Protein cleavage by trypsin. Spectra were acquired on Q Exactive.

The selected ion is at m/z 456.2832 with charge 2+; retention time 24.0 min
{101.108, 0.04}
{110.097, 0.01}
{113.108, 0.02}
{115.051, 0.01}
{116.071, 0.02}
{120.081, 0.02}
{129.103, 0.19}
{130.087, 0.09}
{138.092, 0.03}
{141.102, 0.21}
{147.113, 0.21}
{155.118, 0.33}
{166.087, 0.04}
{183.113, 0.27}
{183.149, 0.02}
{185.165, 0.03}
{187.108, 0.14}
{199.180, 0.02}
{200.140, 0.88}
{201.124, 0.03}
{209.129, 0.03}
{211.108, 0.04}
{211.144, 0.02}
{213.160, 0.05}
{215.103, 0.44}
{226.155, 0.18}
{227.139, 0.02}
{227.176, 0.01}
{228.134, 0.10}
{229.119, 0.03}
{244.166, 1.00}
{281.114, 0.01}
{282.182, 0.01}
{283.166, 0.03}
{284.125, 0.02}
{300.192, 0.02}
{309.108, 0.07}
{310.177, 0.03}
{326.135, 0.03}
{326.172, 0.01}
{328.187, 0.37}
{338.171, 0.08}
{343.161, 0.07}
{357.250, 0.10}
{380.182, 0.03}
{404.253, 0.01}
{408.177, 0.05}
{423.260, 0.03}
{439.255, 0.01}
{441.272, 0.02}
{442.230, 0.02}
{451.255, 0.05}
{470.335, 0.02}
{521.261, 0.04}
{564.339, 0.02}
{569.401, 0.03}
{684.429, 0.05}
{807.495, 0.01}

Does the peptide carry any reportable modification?
Negative.

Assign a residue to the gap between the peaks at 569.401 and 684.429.
The spacing of 115.028 matches aspartate (D), whose residue mass is 115.027.

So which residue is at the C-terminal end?
Lysine, written K.

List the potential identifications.
NIDVIIPK, 0.99

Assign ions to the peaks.
y1 = 147.11 | y2 = 244.17 | y3 = 357.25 | y4 = 470.34 | y5 = 569.40 | y6 = 684.43 | b2 = 228.13 | b3 = 343.16 | b4 = 442.23 | y1-18 = 129.10 | y1-17 = 130.09 | y2-18 = 226.16 | y2-17 = 227.14 | b2-17 = 211.11 | b3-17 = 326.14 | a2 = 200.14 | internal-IP-28 = 183.15 | internal-VI-28 = 185.17 | internal-DV-28 = 187.11 | internal-II-28 = 199.18 | internal-ID-28 = 201.12 | internal-IP = 211.14 | internal-VI = 213.16 | internal-DV = 215.10 | internal-II = 227.18 | internal-ID = 229.12 | internal-IDV = 328.19 | internal-IDVI = 441.27 | immonium K = 101.11